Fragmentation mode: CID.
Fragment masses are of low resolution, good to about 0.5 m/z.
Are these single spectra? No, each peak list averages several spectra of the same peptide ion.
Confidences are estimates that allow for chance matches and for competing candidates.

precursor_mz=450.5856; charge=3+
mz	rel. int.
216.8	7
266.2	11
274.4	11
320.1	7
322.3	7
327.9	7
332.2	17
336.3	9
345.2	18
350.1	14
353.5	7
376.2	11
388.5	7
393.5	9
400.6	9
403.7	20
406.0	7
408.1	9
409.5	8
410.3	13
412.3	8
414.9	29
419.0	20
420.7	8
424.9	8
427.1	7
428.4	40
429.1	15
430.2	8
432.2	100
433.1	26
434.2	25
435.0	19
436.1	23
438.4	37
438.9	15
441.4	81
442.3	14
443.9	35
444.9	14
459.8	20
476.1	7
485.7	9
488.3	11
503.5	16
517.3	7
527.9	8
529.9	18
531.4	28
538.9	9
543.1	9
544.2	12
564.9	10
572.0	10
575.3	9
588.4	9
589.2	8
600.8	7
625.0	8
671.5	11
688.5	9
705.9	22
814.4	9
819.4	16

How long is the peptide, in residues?
Residue count: 12.

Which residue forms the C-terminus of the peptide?
Arginine, R.

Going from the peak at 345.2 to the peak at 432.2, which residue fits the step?
The step is 87.0; serine (S) has residue mass 87.0 and matches it.

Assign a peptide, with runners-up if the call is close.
{"VNTEVYIVSAVR": "99%"}

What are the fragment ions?
y4 432.2, y5 531.4, y4 isotope 433.1, b8 2+ 459.8, y3 345.2, b9 2+ 503.5, b7 819.4, b7 2+ 410.3, b11 2+ 588.4, b5 543.1, b10 2+ 538.9, b4-NH3 427.1, y4 2+ 216.8

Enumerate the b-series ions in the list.
b5, b7, b8, b9, b10 and b11.

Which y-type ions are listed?
y3, y4 and y5.

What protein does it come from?
Acetyl-CoA acetyltransferase (erg10, Q9UQW6), residues 2 to 13.

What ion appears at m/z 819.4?
The ion at m/z 819.4 is b7, corresponding to the first 7 residues (VNTEVYI), charge 1+.